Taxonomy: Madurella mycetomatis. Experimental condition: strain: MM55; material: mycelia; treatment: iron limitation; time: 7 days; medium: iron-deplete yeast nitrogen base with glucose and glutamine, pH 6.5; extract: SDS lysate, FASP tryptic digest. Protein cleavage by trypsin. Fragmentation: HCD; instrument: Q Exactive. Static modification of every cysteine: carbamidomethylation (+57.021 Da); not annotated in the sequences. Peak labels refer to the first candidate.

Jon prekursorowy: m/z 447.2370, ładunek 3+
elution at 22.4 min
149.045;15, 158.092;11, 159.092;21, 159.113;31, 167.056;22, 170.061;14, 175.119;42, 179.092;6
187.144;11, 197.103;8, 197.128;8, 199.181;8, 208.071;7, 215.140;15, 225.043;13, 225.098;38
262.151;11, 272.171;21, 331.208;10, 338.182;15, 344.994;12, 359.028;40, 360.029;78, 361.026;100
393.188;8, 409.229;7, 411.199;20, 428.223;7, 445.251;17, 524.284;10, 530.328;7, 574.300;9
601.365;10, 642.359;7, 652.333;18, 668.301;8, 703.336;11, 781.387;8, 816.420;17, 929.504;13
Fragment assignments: 175.119 is y1; 159.113 is a2; 411.199 is b4; 816.420 is y7; 445.251 is y4; 338.182 is internal SHI; 929.504 is y8; 703.336 is y6; 158.092 is y1-NH3; 331.208 is y3; 524.284 is b5; 393.188 is b4-H2O; 428.223 is y4-NH3
Top candidate: SVSHIIEENGVR - 0.99
Monoisotopic mass: 1338.6892 Da
Precursor error: -0.0 ppm
Explained intensity: 29%
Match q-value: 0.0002
Source protein: Septin spn2 (MMYC01_206316, A0A175W273)
Protein positions: 80-91
Taxon: Madurella mycetomatis